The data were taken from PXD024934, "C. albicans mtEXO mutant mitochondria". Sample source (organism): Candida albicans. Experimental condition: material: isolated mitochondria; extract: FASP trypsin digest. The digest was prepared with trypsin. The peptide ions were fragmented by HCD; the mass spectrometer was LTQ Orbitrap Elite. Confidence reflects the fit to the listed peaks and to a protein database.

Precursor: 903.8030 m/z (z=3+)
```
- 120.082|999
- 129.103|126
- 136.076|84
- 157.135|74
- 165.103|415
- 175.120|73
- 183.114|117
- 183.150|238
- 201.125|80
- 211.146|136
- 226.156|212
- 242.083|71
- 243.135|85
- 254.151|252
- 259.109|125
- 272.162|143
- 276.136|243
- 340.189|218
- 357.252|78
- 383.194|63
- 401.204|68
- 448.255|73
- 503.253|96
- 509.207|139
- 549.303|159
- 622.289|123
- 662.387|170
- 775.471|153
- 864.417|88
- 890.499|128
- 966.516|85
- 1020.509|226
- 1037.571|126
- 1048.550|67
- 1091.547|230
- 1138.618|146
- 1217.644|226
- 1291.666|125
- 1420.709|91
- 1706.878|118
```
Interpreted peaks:
F immonium: 120.08
Y immonium: 136.08
y1: 175.12
int. PI-CO: 183.15
int. PI: 211.15
int. PK: 226.16
int. IE: 243.14
b2-NH3: 259.11
b2: 276.14
int. PIE: 340.19
y4: 448.26
int. PIEY: 503.25
y5: 549.30
y6: 662.39
y7: 775.47
y8: 890.50
y17++: 966.52
y9: 1037.57
y10: 1138.62
y21++: 1217.64
y15: 1706.88
Leading candidate: FQPIEYPKPDNELTFDILTSVSR
Confidence in the match: 0.99
Modifications: none | Formula: C124H189N29O39 | Monoisotopic mass: 2708.3697 Da | Precursor error: +6.4 ppm | Backbone bonds with an ion: 11 of 22 | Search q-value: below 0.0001 | From protein: Electron transfer flavoprotein-ubiquinone oxidoreductase (CAALFM_C501960CA, A0A1D8PNB3) | Position in protein: 509-531 | Taxon: Candida albicans